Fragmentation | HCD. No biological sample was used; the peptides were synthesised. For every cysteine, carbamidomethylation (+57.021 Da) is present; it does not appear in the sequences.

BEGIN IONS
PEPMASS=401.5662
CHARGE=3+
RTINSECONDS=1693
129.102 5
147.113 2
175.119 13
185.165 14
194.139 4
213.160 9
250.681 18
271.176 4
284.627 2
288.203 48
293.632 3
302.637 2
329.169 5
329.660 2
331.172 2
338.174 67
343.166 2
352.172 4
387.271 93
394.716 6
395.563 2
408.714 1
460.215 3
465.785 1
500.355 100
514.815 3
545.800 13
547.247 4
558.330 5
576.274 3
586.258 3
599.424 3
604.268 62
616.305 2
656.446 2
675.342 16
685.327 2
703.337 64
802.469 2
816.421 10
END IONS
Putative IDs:
1) SSRESGVLVLR, 99%
Modified residues: none; Monoisotopic mass: 1201.6779 Da; Precursor error: -0.9 ppm; Matched intensity: 83%; Backbone bonds with an ion: 10 of 10; Precursor neutral mass: 1201.677 Da; Order not fixed by the main ion series: none
Labelled peaks:
- 175.119: y1
- 185.165: VL-CO internal
- 194.139: y3^2+
- 213.160: VL internal
- 250.681: y4^2+
- 271.176: y2-NH3
- 288.203: y2
- 293.632: b6-H2O^2+
- 302.637: b6^2+
- 331.172: b3
- 343.166: b7-H2O^2+
- 352.172: b7^2+
- 387.271: y3
- 395.563: parent-H2O^3+
- 408.714: b8^2+
- 460.215: b4
- 500.355: y4
- 514.815: y9^2+
- 547.247: b5
- 558.330: y10^2+
- 576.274: a6
- 586.258: b6-H2O
- 599.424: y5
- 604.268: b6
- 656.446: y6
- 675.342: a7
- 685.327: b7-H2O
- 703.337: b7
- 816.421: b8